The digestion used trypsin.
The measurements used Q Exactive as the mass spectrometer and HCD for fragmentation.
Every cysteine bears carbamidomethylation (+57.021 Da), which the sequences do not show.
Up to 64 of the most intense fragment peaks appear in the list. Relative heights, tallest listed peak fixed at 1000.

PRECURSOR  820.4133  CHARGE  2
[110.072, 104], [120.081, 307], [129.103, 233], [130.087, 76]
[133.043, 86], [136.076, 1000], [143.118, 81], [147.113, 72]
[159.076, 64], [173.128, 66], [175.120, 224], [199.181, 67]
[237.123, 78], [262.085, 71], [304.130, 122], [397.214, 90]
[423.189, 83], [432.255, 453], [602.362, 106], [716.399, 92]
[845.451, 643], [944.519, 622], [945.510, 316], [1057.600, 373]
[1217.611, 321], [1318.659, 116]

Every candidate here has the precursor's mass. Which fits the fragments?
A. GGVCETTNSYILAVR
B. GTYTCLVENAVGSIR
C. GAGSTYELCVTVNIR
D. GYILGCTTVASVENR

B, namely GTYTCLVENAVGSIR.

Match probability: 99%
Assigned peaks: {"175.120": "y1", "432.255": "y4", "602.362": "y6", "716.399": "y7", "845.451": "y8", "944.519": "y9", "1057.600": "y10", "1217.611": "y11", "1318.659": "y12", "159.076": "b2", "423.189": "b4", "304.130": "b3-18", "262.085": "TC internal", "133.043": "Imm-C(cam)", "136.076": "Imm-Y"}